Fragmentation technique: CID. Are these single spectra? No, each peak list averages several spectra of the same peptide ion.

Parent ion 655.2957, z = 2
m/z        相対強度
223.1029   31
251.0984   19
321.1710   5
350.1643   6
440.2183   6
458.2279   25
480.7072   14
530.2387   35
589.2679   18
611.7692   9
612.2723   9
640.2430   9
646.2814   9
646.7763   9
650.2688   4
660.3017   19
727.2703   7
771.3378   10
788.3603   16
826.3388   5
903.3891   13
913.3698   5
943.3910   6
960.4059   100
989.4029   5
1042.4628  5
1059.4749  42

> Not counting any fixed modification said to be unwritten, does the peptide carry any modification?
The answer is no.

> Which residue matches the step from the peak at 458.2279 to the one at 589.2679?
The peaks are 131.0400 apart, matching methionine (M) with residue mass 131.0405.

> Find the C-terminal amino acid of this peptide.
K, that is, lysine.

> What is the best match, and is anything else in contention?
SYVGDQAMHSSK - 0.99

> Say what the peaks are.
ion	m/z
a2	223.1029
b2	251.0984
y3	321.1710
b3	350.1643
y4-18	440.2183
y4	458.2279
y9^2	480.7072
y10^2	530.2387
y5	589.2679
y11^2	611.7692
y11^2 13C	612.2723
precursor-18^2	646.2814
precursor-17^2	646.7763
b6	650.2688
y6	660.3017
y7-17	771.3378
y7	788.3603
y8	903.3891
y9-17	943.3910
y9	960.4059
b9	989.4029
y10	1059.4749